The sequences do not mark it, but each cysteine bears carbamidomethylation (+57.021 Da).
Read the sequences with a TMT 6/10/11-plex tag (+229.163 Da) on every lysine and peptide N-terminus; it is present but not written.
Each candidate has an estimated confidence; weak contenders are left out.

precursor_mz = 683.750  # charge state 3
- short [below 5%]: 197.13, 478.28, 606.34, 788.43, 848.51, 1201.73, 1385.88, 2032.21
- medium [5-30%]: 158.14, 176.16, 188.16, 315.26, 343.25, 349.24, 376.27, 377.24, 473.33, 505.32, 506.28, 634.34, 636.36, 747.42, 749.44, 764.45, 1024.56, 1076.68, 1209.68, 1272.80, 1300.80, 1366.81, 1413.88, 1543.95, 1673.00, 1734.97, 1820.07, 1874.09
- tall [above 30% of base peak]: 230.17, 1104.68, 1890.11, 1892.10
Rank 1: FEQLKPVIMEK (99%)
Modified residues: only the fixed ones | Elemental formula: C87[13C]12H164N17[15N]3O23S | Monoisotopic mass: 2048.2313 Da | Cleavages seen: 10 of 10 | Precursor neutral mass: 2048.228 Da | Order taken from the database: none
Fragment assignments:
230.17,tag ion
349.24,a1
376.27,y1
377.24,b1
478.28,a2
505.32,y2
506.28,b2
606.34,a3
634.34,b3
636.36,y3
747.42,b4
749.44,y4
764.45,b9-NH3++
848.51,y5
1076.68,a5
1104.68,b5
1201.73,b6
1272.80,a7
1300.80,b7
1385.88,a8
1413.88,b8
1543.95,y9
1673.00,y10

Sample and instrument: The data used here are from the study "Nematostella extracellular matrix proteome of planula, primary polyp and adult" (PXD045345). The sample material stems from Nematostella vectensis. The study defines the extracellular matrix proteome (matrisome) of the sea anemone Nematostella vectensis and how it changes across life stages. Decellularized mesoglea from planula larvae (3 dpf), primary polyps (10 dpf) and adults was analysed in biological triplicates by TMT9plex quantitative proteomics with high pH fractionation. Experimental condition: material: decellularized mesoglea (extracellular matrix). Proteins were subjected to digestion with trypsin. Mass spectrometer: Q Exactive.